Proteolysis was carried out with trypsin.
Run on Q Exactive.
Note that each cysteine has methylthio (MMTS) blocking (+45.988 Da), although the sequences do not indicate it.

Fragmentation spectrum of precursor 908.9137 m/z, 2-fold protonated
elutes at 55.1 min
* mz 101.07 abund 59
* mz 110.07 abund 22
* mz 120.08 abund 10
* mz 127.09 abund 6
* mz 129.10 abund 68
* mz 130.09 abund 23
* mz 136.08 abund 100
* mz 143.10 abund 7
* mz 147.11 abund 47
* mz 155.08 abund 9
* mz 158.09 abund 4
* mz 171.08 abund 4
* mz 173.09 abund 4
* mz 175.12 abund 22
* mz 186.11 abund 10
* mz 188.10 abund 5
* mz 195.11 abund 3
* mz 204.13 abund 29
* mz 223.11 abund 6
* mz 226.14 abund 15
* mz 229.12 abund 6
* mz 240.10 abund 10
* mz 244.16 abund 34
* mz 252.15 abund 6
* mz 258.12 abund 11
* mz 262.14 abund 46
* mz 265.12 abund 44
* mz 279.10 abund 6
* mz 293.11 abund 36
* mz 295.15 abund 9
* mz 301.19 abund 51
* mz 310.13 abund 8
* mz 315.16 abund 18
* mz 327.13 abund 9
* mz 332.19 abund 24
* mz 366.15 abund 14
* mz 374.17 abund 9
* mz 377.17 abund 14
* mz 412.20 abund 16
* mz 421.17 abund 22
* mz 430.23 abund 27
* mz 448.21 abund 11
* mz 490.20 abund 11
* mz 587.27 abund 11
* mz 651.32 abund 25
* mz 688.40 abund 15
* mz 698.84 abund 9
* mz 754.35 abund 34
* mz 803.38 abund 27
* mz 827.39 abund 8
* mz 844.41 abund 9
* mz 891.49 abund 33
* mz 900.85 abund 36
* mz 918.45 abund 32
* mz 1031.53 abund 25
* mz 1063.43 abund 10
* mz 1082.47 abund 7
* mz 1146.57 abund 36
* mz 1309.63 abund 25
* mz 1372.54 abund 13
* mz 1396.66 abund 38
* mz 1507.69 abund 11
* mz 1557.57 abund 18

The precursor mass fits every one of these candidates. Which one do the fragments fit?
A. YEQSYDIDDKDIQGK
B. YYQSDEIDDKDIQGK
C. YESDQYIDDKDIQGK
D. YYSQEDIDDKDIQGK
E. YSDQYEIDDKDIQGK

Answer: A
Matching the b and y ions to the spectrum gives 14 for A, 9 for B, 9 for C, 10 for D and 8 for E.

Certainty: almost certain
Fragment ions: y1-NH3 at 130.09, immonium Y at 136.08, y1 at 147.11, y2 at 204.13, internal DI at 229.12, a2 at 265.12, internal YD at 279.10, b2 at 293.11, y3-NH3 at 315.16, y3 at 332.19, b3 at 421.17, b4-H2O at 490.20, y6 at 688.40, y12++ at 698.84, y13-NH3++ at 754.35, y14++ at 827.39, y8 at 918.45, y9 at 1031.53, y10 at 1146.57, y11 at 1309.63, b11 at 1372.54, y12 at 1396.66, y13-NH3 at 1507.69